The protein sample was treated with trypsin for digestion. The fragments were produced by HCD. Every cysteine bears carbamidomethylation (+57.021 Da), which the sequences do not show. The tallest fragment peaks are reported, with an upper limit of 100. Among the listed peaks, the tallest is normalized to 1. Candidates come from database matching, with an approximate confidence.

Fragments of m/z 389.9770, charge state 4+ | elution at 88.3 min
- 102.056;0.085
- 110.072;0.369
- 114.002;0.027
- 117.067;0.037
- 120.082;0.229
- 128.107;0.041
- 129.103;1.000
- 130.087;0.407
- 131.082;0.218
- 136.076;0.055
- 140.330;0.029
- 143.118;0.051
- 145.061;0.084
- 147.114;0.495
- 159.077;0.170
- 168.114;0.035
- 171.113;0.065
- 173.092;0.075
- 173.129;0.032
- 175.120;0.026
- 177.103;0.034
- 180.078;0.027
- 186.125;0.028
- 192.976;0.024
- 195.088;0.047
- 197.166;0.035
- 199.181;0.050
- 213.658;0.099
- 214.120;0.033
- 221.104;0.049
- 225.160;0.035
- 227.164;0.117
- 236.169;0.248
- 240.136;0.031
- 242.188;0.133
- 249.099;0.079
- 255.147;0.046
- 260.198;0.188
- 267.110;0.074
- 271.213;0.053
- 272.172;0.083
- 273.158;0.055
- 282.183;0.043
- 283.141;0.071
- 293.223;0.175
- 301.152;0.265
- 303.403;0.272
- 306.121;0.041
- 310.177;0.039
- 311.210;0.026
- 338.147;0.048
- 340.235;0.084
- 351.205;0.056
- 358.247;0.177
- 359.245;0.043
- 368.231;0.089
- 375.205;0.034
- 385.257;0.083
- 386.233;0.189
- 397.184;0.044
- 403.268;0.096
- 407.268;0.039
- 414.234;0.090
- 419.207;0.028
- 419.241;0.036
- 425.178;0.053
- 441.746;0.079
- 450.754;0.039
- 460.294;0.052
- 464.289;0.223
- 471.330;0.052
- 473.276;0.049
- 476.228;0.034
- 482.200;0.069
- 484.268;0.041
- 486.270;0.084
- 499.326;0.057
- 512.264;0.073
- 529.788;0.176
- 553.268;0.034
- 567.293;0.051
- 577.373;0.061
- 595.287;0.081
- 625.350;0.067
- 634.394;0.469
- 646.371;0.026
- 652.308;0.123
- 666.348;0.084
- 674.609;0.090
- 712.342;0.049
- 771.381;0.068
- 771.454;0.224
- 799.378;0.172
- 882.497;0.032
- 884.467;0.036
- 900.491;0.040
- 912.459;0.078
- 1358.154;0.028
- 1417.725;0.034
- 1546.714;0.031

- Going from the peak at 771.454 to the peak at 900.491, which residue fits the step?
  The gap comes to 129.037. The residue that fits is glutamate (E), residue mass 129.043.

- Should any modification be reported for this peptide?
  No, there is none to report.

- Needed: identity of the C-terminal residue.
  Lysine, i.e. K.

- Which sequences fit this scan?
  LKGSISAEHGIGFLK (confident)

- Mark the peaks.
  imm(E) (102.056), imm(H) (110.072), imm(F) (120.082), y1-H2O (129.103), y1-NH3 (130.087), y1 (147.114), b2-NH3 (225.160), b2 (242.188), internal-KGS-H2O (255.147), y2 (260.198), a3 (271.213), internal-KGS (273.158), b3-NH3 (282.183), internal-AEH (338.147), b4-H2O (368.231), internal-GIGF (375.205), y3 (407.268), internal-SAEH (425.178), y8-H2O 2+ (441.746), y8 2+ (450.754), y4 (464.289), a5 (471.330), y9 2+ (486.270), b5 (499.326), y10 2+ (529.788), y5 (577.373), y6 (634.394), y7 (771.454), y8 (900.491)